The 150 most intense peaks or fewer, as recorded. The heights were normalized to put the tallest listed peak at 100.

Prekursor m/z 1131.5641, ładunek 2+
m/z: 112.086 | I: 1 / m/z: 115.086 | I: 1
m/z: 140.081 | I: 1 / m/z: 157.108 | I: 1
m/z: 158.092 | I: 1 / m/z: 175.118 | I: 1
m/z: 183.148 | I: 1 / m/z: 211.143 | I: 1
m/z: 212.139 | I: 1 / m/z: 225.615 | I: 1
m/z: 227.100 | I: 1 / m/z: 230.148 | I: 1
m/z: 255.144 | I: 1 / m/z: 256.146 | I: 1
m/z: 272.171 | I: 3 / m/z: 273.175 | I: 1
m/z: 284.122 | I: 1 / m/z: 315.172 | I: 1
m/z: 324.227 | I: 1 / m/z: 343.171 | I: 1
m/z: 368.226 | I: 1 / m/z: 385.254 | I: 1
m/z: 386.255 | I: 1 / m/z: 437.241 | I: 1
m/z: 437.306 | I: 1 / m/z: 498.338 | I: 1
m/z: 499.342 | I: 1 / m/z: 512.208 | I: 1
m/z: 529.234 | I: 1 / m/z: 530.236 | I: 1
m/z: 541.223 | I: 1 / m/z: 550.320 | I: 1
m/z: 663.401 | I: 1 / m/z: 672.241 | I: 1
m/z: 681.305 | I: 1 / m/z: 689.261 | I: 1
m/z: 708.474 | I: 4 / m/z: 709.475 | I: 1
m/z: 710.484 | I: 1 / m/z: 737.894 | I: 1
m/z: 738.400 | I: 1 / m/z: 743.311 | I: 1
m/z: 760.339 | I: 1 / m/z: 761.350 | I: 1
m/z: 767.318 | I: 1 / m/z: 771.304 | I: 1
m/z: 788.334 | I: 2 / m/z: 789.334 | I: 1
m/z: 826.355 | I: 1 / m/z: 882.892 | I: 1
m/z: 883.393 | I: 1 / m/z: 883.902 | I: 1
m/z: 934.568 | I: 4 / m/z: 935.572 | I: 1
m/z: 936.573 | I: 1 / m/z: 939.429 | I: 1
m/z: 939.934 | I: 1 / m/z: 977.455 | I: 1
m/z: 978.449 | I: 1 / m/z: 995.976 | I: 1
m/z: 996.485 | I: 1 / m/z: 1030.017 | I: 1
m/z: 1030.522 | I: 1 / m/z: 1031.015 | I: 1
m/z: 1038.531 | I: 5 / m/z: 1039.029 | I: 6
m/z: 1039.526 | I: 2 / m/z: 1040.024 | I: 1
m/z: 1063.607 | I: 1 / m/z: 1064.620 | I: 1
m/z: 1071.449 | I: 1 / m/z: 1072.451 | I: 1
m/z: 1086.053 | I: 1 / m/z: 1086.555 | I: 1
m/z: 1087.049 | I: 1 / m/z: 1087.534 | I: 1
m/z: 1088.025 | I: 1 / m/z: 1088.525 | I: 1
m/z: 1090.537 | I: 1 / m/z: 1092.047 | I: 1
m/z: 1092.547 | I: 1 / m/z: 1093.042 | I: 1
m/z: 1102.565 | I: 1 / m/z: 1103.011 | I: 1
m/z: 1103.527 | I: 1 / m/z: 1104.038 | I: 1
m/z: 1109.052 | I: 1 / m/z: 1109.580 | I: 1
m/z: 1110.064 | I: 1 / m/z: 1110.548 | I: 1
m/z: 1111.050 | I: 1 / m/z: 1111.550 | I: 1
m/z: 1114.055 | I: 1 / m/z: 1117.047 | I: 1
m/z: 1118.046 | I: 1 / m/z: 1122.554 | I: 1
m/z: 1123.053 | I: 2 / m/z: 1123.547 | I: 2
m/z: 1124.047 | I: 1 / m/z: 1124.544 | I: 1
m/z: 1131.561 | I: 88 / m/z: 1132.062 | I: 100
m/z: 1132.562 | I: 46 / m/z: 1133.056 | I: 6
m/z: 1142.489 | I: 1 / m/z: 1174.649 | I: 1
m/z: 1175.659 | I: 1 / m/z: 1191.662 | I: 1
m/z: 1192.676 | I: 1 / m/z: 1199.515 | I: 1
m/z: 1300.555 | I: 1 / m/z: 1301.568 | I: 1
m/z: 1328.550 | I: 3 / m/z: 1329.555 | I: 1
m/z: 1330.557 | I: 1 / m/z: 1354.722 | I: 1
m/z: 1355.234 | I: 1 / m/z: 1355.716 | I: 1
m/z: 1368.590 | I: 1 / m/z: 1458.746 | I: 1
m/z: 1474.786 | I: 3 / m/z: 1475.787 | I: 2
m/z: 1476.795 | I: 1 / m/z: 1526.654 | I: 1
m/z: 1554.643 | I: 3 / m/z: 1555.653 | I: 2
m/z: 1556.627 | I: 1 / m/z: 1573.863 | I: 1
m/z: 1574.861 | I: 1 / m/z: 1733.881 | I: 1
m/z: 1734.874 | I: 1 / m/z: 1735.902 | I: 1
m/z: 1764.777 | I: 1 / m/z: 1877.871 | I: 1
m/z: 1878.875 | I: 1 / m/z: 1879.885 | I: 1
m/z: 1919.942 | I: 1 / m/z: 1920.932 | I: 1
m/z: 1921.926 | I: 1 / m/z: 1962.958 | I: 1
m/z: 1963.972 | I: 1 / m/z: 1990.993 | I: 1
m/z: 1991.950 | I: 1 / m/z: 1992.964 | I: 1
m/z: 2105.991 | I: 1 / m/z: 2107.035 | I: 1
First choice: ADRGEC(+57.02)VPGEQEPEPILIPR
Confidence: confident
Modifications: carbamidomethylation on C6
Mass error: +1.2 ppm
Explained intensity: 97%
Protein's organism: Homo sapiens
Precursor neutral mass: 2261.114 Da
Residues whose order the peaks leave open: A1-D2, G4-E5, P8-E10, P13-E14
Peak assignments: 112.086 is imm R-NH3, 157.108 is y1-H2O, 158.092 is y1-NH3, 175.118 is y1, 183.148 is int. PI-CO, 211.143 is int. PI, 227.100 is int. EP, 255.144 is y2-NH3, 256.146 is y2-NH3 iso1, 272.171 is y2, 273.175 is y2 iso1, 284.122 is int. PGE, 324.227 is int. PIL, 343.171 is b3, 368.226 is y3-NH3, 385.254 is y3, 386.255 is y3 iso1, 437.241 is int. PEPI, 498.338 is y4, 499.342 is y4 iso1, 512.208 is b5-NH3, 529.234 is b5, 530.236 is b5 iso1, 541.223 is int. PGEQE, 550.320 is int. PEPIL, 663.401 is int. PEPILI, 672.241 is b6-NH3, 689.261 is b6, 708.474 is y6, 709.475 is y6 iso1, 710.484 is y6 iso2, 737.894 is y13 2+, 738.400 is y13 2+ iso1, 760.339 is a7, 771.304 is b7-NH3, 788.334 is b7, 789.334 is b7 iso1, 826.355 is b15 2+, 882.892 is b16 2+, 934.568 is y8, 935.572 is y8 iso1, 936.573 is y8 iso2, 939.429 is b17 2+, 995.976 is b18 2+, 996.485 is b18 2+ iso1, 1030.017 is y18-NH3 2+, 1030.522 is y18-NH3 2+ iso1, 1031.015 is y18-NH3 2+ iso2, 1038.531 is y18 2+, 1039.029 is y18 2+ iso1, 1039.526 is y18 2+ iso2, 1040.024 is y18 2+ iso3, 1063.607 is y9, 1064.620 is y9 iso1, 1071.449 is b10, 1072.451 is b10 iso1, 1087.534 is y19-NH3 2+, 1122.554 is parent-H2O 2+, 1123.053 is parent-NH3 2+, 1123.547 is parent-NH3 2+ iso1, 1124.047 is parent-NH3 2+ iso2, 1124.544 is parent-NH3 2+ iso3, 1131.561 is parent 2+, 1132.062 is parent 2+ iso1, 1132.562 is parent 2+ iso2, 1133.056 is parent 2+ iso3, 1174.649 is y10-NH3, 1175.659 is y10-NH3 iso1, 1191.662 is y10, 1192.676 is y10 iso1, 1199.515 is b11, 1300.555 is a12, 1301.568 is a12 iso1, 1328.550 is b12, 1329.555 is b12 iso1, 1330.557 is b12 iso2, 1474.786 is y13, 1475.787 is y13 iso1, 1476.795 is y13 iso2, 1526.654 is a14, 1554.643 is b14, 1555.653 is b14 iso1, 1573.863 is y14, 1574.861 is y14 iso1, 1733.881 is y15, 1734.874 is y15 iso1, 1764.777 is b16, 1877.871 is b17, 1878.875 is b17 iso1, 1879.885 is b17 iso2, 1919.942 is y17, 1920.932 is y17 iso1, 1921.926 is y17 iso2

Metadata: Biological source: Homo sapiens. The sample: material: urine; clinical group: healthy; extract: protein fraction (ultrafiltration retentate, digested); fraction: fraction 6; method: LC-MS/MS, Q Exactive. Fragmentation mode: HCD.